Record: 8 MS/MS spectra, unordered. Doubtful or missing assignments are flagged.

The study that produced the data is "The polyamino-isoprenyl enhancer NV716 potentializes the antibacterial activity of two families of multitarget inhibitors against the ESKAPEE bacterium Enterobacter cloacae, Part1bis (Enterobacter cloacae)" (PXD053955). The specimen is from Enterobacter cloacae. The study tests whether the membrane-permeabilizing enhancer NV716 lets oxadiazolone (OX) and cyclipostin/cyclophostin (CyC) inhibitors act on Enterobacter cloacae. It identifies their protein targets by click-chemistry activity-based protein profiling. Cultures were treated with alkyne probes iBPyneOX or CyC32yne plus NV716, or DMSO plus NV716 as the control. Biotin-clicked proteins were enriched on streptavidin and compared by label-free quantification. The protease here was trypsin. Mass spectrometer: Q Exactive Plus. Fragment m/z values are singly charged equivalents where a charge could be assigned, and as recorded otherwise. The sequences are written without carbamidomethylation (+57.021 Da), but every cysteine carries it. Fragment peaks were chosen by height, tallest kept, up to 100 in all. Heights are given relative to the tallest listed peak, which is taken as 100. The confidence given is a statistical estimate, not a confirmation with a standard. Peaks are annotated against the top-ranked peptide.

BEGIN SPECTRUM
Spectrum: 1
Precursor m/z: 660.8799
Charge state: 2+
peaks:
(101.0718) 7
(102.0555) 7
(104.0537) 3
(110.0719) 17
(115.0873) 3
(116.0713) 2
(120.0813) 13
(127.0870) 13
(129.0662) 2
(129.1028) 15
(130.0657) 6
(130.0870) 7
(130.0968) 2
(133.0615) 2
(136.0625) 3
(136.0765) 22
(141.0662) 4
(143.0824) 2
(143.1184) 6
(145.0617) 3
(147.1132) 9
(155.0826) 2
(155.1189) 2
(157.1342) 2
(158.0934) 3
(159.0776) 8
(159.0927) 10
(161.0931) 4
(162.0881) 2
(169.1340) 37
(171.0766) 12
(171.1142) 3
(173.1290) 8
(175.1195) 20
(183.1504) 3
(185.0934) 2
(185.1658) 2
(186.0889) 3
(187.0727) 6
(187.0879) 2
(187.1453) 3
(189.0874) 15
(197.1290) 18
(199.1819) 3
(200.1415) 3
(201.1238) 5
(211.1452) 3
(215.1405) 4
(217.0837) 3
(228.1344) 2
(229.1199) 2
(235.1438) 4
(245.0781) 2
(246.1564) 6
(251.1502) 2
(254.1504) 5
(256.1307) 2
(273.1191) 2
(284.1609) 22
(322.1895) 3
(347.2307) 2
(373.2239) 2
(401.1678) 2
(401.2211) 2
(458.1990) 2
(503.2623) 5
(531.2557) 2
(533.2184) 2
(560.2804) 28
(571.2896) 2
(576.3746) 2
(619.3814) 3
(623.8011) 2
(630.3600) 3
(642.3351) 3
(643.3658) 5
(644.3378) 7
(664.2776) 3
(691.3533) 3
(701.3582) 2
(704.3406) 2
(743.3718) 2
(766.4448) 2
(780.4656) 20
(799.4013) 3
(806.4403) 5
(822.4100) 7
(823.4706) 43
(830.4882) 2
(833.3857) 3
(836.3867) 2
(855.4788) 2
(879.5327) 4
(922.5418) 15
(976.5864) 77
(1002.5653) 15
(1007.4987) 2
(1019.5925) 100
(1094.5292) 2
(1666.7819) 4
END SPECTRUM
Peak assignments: y1 147.1132, y3 347.2307, y5 619.3814, y6 766.4448, y7 823.4706, y8 922.5418, y9 1019.5925, b2 189.0874, y1-H2O 129.1028, y1-NH3 130.0870, y7-NH3 806.4403, y9-NH3 1002.5653, b2-H2O 171.0766, b3-H2O 284.1609, a2 161.0931, int PVG 254.1504, int PVGF 401.2211, immonium F 120.0813
Shortlist:
* STIPVGFTK[Carbamyl]SIK - 90%
Formula: C60H101N15O18; Monoisotopic mass: 1319.7449 Da; Explained intensity: 37%

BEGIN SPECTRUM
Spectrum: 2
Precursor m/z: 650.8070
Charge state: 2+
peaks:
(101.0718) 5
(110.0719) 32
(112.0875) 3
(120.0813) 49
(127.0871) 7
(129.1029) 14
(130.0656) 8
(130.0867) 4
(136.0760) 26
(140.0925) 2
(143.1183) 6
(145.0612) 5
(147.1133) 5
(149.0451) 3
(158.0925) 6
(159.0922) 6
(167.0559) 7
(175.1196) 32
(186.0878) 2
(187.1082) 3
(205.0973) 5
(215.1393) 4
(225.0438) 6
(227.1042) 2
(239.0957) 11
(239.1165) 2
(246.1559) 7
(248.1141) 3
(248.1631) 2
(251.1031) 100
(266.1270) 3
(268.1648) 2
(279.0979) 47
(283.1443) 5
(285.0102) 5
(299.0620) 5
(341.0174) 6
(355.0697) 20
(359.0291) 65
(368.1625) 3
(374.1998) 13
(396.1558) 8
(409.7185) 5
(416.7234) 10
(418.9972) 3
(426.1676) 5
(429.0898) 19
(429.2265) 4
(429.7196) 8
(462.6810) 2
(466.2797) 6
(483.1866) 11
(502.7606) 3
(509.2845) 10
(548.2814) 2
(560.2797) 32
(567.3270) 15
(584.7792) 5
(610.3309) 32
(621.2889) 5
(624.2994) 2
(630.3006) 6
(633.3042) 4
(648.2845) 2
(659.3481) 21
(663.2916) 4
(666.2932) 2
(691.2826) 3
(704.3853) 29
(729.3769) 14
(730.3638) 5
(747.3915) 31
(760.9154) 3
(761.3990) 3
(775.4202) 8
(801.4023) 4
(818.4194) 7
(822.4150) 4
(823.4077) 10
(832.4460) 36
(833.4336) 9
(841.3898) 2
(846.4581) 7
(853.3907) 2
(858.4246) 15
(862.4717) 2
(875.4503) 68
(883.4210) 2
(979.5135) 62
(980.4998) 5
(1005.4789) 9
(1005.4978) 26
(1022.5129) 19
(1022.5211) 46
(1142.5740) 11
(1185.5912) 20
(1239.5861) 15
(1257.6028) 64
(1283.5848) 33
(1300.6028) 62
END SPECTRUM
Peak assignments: y1 175.1196, y3 509.2845, y4 610.3309, y5 747.3915, y5²⁺ 374.1998, y6²⁺ 409.7185, y7 875.4503, y8 1022.5129, y9 1185.5912, b2 279.0979, b3 426.1676, b4 483.1866, b6 691.2826, y1-NH3 158.0925, y5-H2O 729.3769, y5-NH3 730.3638, y6-NH3 801.4023, y7-NH3 858.4246, y7-H2O²⁺ 429.2265, y7-NH3²⁺ 429.7196, y8-NH3 1005.4978, y8-H2O²⁺ 502.7606, y9-NH3²⁺ 584.7792, a2 251.1031, a6 663.2916, precursor 1300.6028, int FG 205.0973, int HT 239.1165, int GAH 266.1270, int YFG 368.1625, immonium H 110.0719, immonium R-NH3 112.0875, immonium F 120.0813, immonium Y 136.0760
Shortlist:
* DYFGAHTYK[Carbamyl]R - 90%
Formula: C59H81N17O17; Monoisotopic mass: 1299.5996 Da; Explained intensity: 48%

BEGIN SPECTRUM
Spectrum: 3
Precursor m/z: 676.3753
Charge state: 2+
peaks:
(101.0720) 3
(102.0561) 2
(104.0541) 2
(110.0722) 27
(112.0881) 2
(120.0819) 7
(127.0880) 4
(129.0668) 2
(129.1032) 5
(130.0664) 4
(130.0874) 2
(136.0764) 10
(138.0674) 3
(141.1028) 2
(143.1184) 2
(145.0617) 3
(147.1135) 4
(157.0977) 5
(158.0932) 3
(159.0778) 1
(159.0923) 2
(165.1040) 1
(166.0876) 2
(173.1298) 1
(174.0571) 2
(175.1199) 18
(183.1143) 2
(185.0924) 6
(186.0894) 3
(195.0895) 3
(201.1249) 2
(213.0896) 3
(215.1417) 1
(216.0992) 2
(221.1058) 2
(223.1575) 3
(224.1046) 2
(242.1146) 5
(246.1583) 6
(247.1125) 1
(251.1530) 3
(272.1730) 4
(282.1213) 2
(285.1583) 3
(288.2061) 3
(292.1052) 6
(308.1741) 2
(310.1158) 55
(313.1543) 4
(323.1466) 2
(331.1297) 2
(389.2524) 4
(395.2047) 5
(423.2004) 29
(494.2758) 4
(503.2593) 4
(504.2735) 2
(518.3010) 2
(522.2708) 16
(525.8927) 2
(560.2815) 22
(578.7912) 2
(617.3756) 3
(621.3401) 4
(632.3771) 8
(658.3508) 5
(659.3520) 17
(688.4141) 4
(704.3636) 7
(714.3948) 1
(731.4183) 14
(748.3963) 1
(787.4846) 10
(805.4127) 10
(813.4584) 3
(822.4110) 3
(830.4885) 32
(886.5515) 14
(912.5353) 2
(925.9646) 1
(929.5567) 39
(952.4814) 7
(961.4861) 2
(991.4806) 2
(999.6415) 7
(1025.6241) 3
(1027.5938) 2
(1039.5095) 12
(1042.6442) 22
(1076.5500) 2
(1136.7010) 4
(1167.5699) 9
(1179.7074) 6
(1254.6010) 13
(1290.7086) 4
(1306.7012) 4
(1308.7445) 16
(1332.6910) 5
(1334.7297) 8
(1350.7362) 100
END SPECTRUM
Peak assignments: y1 175.1199, y2 288.2061, y3 389.2524, y5 617.3756, y6 731.4183, y7 830.4885, y8 929.5567, y9 1042.6442, y10 1179.7074, b3 310.1158, b4 423.2004, b5 522.2708, b6 621.3401, y1-NH3 158.0932, y6-NH3 714.3948, y7-NH3 813.4584, y8-NH3 912.5353, y9-NH3 1025.6241, b3-H2O 292.1052, a2 145.0617, a3 282.1213, a4 395.2047, a5 494.2758, int GH 195.0895, int TI 215.1417, int HL-CO 223.1575, int HL 251.1530, int GHL 308.1741, immonium H 110.0722, immonium R-NH3 112.0881
Shortlist:
* DGHLVVNGK[Carbamyl]TIR - 90%
Formula: C57H98N20O18; Monoisotopic mass: 1350.7368 Da; Explained intensity: 43%

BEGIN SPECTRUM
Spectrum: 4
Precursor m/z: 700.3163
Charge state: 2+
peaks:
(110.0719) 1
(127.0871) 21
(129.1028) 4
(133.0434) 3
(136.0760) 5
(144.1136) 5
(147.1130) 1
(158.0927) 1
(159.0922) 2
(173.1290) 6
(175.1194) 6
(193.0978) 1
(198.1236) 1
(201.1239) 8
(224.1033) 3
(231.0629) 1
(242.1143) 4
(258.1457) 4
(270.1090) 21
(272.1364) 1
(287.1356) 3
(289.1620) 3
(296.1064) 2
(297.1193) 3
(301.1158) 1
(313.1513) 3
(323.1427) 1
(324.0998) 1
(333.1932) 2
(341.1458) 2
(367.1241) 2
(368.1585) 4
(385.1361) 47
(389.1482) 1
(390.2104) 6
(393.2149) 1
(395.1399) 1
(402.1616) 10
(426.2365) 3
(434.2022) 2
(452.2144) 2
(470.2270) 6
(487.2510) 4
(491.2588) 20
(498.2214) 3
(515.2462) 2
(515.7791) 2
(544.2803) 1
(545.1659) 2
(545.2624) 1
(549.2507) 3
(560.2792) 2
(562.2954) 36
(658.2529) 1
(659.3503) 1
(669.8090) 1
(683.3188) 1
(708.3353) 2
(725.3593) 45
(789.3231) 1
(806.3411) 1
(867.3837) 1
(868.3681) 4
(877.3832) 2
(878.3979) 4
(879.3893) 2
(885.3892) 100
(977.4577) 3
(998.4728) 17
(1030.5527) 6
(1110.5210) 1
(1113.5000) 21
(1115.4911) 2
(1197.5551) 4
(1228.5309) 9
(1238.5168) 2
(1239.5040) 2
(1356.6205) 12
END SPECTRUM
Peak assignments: y1 175.1194, y2 289.1620, y3 390.2104, y4 491.2588, y5 562.2954, y6 725.3593, y7 885.3892, y8 998.4728, y9 1113.5000, y10 1228.5309, b2 287.1356, b3 402.1616, b4 515.2462, y1-NH3 158.0927, y2-NH3 272.1364, y5-H2O 544.2803, y6-NH3 708.3353, y7-H2O 867.3837, y7-NH3 868.3681, b2-NH3 270.1090, b3-NH3 385.1361, b4-NH3 498.2214, b5-NH3 658.2529, a1 144.1136, a4 487.2510, int DD 231.0629, int CY-CO 296.1064, int CY 324.0998, int DIC 389.1482, int CYA 395.1399, immonium C(cam) 133.0434, immonium Y 136.0760
Shortlist:
* K[Carbamyl]DDICYATTNR - 65%
* [Carbamyl]-KDDICYATTNR - 25%
Same sequence; the site is what is uncertain.
Taxon: Enterobacter cloacae

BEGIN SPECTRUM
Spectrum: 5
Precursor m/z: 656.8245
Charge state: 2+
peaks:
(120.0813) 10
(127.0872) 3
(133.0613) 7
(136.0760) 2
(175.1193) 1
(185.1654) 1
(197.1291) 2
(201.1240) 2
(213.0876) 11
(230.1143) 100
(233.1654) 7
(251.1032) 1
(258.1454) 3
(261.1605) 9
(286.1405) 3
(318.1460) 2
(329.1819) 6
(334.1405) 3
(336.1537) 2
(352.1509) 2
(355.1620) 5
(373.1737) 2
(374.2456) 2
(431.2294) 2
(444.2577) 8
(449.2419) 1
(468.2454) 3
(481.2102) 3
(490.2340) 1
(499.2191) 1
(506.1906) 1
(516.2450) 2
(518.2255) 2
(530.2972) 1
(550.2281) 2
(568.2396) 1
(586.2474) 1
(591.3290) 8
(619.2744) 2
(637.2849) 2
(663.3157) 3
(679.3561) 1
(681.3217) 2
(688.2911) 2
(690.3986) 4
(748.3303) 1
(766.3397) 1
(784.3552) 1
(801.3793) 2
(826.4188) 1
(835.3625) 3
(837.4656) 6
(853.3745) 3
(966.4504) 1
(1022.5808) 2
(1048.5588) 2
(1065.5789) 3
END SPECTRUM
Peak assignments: y1 133.0613, y2 230.1143, y3 329.1819, b3 286.1405, b4 373.1737, b6 637.2849, b7 784.3552, y2-NH3 213.0876, b4-H2O 355.1620, b5-H2O 518.2255, b6-H2O 619.2744, b7-H2O 766.3397, b8-H2O 853.3745, a3 258.1454, int VP 197.1291, int IS 201.1240, int SY 251.1032, int TFS-H2O 318.1460, int SYT-H2O 334.1405, int TFS 336.1537, int SYT 352.1509, int TFSI 449.2419, int SYTF 499.2191, immonium F 120.0813, immonium Y 136.0760
Shortlist:
* DGISYTFSIVPN - 99%
Formula: C60H89N13O20; Monoisotopic mass: 1311.6347 Da; Explained intensity: 66%

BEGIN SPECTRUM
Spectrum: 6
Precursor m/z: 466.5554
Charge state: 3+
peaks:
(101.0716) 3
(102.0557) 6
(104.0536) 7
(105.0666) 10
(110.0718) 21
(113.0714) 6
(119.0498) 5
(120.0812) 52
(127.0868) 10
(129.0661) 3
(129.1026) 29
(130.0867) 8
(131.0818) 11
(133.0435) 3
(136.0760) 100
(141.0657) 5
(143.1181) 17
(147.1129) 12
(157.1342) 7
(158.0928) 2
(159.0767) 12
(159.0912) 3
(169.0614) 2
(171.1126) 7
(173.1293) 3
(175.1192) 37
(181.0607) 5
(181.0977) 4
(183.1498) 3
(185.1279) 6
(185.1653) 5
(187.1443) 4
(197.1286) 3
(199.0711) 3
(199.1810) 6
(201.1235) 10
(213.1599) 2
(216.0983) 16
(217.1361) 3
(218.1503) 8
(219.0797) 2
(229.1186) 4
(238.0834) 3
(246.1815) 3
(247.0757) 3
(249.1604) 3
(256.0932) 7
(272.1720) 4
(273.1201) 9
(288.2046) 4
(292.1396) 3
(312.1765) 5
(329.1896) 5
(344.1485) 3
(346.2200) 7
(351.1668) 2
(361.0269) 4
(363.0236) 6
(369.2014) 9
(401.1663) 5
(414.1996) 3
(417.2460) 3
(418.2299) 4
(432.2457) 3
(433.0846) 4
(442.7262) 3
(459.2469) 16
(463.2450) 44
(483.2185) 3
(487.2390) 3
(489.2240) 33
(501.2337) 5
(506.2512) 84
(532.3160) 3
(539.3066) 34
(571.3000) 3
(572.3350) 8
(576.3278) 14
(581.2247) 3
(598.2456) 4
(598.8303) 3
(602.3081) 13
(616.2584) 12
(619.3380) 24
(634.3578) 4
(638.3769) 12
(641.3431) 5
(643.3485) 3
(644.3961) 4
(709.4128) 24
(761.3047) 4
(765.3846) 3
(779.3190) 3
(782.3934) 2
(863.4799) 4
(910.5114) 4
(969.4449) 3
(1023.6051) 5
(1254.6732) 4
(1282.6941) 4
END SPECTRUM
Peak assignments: y1 175.1192, y2 346.2200, y3 506.2512, y4 619.3380, y5 782.3934, b2 216.0983, b3 273.1201, b5 501.2337, b6 616.2584, b7 779.3190, y1-NH3 158.0928, y3-NH3 489.2240, y4-NH3 602.3081, b2-NH3 199.0711, b3-NH3 256.0932, b5-H2O 483.2185, b6-H2O 598.2456, b7-H2O 761.3047, int LDD 344.1485, int GLDD 401.1663, int QGLD 414.1996, immonium Q 101.0716, immonium C(cam) 133.0435, immonium Y 136.0760
Shortlist:
* SQGLDDYICK[Carbamyl]R - 90%
Formula: C57H92N18O21S; Monoisotopic mass: 1396.6405 Da; Explained intensity: 40%

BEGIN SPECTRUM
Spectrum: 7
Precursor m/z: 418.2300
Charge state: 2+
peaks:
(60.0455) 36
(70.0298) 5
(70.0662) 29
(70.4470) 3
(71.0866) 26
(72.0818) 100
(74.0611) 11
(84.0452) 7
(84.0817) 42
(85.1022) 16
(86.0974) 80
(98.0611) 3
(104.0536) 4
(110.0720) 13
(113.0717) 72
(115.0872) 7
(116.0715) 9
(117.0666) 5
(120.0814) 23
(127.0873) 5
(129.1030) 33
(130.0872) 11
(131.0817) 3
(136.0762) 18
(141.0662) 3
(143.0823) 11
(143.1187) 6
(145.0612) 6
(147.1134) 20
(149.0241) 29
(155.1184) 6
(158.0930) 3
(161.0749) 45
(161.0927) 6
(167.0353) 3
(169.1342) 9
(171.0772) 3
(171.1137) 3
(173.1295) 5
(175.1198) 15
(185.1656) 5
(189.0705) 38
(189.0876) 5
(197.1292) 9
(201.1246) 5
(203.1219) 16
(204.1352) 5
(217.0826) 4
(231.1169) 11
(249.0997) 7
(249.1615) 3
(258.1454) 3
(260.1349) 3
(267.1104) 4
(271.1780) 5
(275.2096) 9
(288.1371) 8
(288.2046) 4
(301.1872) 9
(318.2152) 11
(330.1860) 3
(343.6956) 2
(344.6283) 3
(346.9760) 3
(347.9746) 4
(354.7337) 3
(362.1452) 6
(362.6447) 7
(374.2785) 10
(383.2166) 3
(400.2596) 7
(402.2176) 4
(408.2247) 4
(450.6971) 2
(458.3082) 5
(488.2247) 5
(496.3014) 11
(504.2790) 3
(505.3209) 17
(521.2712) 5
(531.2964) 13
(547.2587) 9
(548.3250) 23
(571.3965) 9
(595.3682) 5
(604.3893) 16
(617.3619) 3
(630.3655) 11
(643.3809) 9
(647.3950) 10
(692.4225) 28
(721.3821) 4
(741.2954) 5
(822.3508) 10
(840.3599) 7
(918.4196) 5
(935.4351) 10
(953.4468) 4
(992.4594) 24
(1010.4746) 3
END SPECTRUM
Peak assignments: y1 147.1134, y2 318.2152, y4 548.3250, y5 647.3950, b2 189.0705, b3 288.1371, y1-H2O 129.1030, y1-NH3 130.0872, y2-NH3 301.1872, y3-NH3 400.2596, y4-NH3 531.2964, y5-NH3 630.3655, a2 161.0749, int VMV 330.1860, int MVK[Carbamyl] 402.2176, immonium V 72.0818, immonium K-NH3 84.0817, immonium M 104.0536
Shortlist:
* GMVMVK[Carbamyl]K - 90%
Formula: C35H66N10O9S2; Monoisotopic mass: 834.4456 Da; Explained intensity: 32%

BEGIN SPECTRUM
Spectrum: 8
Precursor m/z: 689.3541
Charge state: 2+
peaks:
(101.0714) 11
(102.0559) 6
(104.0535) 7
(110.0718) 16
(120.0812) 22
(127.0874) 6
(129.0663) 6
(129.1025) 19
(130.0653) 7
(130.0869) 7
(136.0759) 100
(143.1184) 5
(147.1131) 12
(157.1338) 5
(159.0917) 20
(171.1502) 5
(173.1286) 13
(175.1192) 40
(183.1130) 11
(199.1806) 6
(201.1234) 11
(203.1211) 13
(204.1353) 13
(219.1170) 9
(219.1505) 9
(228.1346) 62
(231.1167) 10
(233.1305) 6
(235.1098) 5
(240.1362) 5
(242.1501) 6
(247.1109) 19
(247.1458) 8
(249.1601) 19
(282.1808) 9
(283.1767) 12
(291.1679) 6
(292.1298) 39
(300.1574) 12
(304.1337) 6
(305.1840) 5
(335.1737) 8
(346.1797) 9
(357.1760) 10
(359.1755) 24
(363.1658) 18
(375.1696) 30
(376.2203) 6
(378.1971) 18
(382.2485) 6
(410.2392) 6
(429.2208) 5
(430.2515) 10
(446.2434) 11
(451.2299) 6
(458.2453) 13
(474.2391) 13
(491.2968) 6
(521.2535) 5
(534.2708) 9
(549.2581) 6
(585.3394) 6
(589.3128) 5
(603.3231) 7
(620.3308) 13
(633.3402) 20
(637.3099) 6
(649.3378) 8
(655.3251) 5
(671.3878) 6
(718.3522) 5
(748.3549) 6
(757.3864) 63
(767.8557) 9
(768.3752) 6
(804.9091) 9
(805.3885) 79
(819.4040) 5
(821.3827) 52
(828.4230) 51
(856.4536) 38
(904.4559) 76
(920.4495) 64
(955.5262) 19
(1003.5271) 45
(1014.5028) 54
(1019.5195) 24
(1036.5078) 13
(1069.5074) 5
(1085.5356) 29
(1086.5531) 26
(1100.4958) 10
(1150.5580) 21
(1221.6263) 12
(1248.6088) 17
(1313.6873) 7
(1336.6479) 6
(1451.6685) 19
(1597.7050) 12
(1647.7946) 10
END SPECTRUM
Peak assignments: y1 175.1192, y4 534.2708, y5 633.3402, y7 805.3885, y8 904.4559, y9 1003.5271, y10 1150.5580, b2 129.0663, b3 228.1346, b4 375.1696, b5 474.2391, b5-CH4SO 410.2392, a2 101.0714, a5 446.2434, int GVM[Oxidation] 304.1337, int VM[Oxidation]V 346.1797, immonium M 104.0535
Shortlist:
* AGVM[Oxidation]VVGDVMLDR - 90%
Formula: C57H100N16O19S2; Monoisotopic mass: 1376.6792 Da; Explained intensity: 27%